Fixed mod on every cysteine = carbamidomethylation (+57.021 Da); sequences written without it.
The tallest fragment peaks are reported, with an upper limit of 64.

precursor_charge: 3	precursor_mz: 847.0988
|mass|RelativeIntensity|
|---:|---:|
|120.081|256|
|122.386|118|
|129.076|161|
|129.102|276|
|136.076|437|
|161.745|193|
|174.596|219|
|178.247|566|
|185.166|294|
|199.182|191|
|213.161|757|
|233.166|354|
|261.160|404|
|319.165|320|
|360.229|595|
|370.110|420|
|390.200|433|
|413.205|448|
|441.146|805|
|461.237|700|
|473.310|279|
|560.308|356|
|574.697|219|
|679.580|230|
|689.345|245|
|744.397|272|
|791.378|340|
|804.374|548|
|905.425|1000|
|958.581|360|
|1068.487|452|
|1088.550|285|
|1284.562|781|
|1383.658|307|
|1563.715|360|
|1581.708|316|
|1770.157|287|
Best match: VLFILTDGVPTVDTYTDEVAAGDK
Confidence in the match: 0.99
Competing matches: none
Mods: none; Precursor mass error: +0.2 ppm; Backbone bonds with an ion: 13 of 23; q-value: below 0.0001; Organism: Caenorhabditis elegans; Measured neutral mass: 2538.275 Da; Order not shown by the fragments: V1-L2, L5-V9, P10-V12, D13-T14, G22-K24
Peaks accounted for: 319.165 y3, 390.200 y4, 461.237 y5, 560.308 y6, 689.345 y7, 804.374 y8, 905.425 y9, 1068.487 y10, 1284.562 y12, 1581.708 y15, 791.378 y15^2, 213.161 b2, 360.229 b3, 473.310 b4, 129.102 y1-18, 1563.715 y15-18, 185.166 a2, 233.166 int(LF-28), 261.160 int(LF), 413.205 int(PTVD), 120.081 immonium F, 136.076 immonium Y

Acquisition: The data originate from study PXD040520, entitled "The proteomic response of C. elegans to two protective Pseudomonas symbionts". This sample is of Caenorhabditis elegans origin. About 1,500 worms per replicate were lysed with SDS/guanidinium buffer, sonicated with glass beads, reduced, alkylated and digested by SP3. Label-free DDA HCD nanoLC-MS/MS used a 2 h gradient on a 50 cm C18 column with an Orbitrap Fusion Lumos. Conditions of this sample: material: whole body; genotype: wild type; treatment: Pseudomonas lurida MYb11; time: 12 h post L4 (young adult); medium: peptone-free medium plates. The protease used was trypsin. Fragmentation was carried out by HCD, with Orbitrap Fusion Lumos as the instrument.